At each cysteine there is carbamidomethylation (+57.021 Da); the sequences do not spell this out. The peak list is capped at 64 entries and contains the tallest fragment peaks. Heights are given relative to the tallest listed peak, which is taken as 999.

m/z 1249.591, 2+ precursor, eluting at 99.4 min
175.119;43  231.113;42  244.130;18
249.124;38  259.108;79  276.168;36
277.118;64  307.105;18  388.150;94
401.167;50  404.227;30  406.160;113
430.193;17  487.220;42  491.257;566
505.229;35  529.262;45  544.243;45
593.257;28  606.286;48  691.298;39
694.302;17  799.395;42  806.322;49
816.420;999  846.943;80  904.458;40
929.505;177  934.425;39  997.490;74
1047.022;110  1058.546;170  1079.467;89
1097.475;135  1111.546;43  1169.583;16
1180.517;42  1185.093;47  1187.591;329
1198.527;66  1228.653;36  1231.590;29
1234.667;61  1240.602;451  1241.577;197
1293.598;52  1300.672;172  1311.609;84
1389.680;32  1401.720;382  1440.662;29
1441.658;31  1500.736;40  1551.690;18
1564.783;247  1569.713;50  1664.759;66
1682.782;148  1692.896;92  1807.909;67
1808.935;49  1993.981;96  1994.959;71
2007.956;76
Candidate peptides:
  EFEVGEDKYTIEEIPLDSGATR (probable)
Mods: none | Matched intensity: 90% | Bond coverage: 18 of 21 | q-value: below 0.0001 | Precursor neutral mass: 2497.167 Da | Order not fixed by the main ion series: G5-E6, P15-L16, G19-A20
Explained peaks: {"y1": 175.119, "int(DK)": 244.130, "a2": 249.124, "b2-H2O": 259.108, "y2": 276.168, "b2": 277.118, "b3-H2O": 388.150, "int(VGED)": 401.167, "y4": 404.227, "b3": 406.160, "int(GEDK)": 430.193, "b4-H2O": 487.220, "y5": 491.257, "b4": 505.229, "b5-H2O": 544.243, "y6": 606.286, "b6": 691.298, "y8-NH3": 799.395, "b7": 806.322, "y8": 816.420, "y15^2": 846.943, "y16^2": 904.458, "y9": 929.505, "b8": 934.425, "y18^2": 997.490, "y19^2": 1047.022, "y10": 1058.546, "b9-H2O": 1079.467, "b9": 1097.475, "y20^2": 1111.546, "y11-H2O": 1169.583, "b10-H2O": 1180.517, "y21^2": 1185.093, "y11": 1187.591, "b10": 1198.527, "precursor-H2O^2": 1240.602, "b11-H2O": 1293.598, "y12": 1300.672, "b11": 1311.609, "y13": 1401.720, "b12": 1440.662, "b12 iso1": 1441.658, "b13-H2O": 1551.690, "y14": 1564.783, "b13": 1569.713, "b14-H2O": 1664.759, "b14": 1682.782, "y15": 1692.896, "y16": 1807.909, "y18": 1993.981, "b17": 2007.956}

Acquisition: The sample derives from Nematostella vectensis. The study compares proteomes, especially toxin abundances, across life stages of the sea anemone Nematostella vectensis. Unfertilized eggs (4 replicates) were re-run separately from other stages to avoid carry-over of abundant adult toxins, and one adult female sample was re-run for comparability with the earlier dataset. Protein cleavage by trypsin. Note that the data were acquired on Q Exactive with HCD fragmentation.